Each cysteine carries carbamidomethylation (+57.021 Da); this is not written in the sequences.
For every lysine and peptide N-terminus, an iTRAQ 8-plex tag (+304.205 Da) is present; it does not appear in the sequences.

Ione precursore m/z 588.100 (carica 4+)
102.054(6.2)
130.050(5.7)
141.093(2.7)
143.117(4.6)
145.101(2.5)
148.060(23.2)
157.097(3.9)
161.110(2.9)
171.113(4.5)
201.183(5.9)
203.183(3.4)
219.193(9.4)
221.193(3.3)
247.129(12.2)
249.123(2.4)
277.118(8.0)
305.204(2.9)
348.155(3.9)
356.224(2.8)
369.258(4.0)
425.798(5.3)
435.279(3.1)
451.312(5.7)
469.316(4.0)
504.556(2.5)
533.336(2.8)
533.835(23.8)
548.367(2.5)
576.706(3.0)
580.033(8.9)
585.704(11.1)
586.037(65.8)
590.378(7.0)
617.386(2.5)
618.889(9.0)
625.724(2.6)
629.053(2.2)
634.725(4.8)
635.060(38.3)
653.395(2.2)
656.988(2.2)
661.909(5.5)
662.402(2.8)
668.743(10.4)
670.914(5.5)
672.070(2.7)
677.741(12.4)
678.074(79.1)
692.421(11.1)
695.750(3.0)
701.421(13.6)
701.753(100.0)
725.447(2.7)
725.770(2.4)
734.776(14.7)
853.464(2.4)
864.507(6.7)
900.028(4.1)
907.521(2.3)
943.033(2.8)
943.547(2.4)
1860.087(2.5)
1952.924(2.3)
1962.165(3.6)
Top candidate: KLSELGSKFEAVE
Chance of being right: 99%
Close rivals: none found
Modified residues: only the fixed ones; Formula: C85[13C]21H177N24[15N]3O31; Calculated monoisotopic mass: 2348.3719 Da; Intensity explained: 69%; Cleavages seen: 12 of 12; Residues the ladder does not order: none
Peak assignments:
mz,ion
701.753,b11 3+
678.074,b10 3+
586.037,b8 3+
635.060,b9 3+
533.835,b4 2+
148.060,y1
734.776,b12 3+
247.129,y2
618.889,b6 2+
277.118,int(FE)
590.378,b5 2+
102.054,immonium E
130.050,y1-H2O
425.798,b2 2+
143.117,int(LG-CO)
171.113,int(LG)
469.316,b3 2+
369.258,b1 2+
348.155,int(FEA)
662.402,b7 2+
249.123,int(FE-CO)
653.395,b7-H2O 2+

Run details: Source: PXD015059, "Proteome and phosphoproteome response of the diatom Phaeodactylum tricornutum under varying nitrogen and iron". Sample: Phaeodactylum tricornutum. Conditions of this sample: material: cells; fraction: fraction 3. The spectra were recorded on LTQ Orbitrap Velos.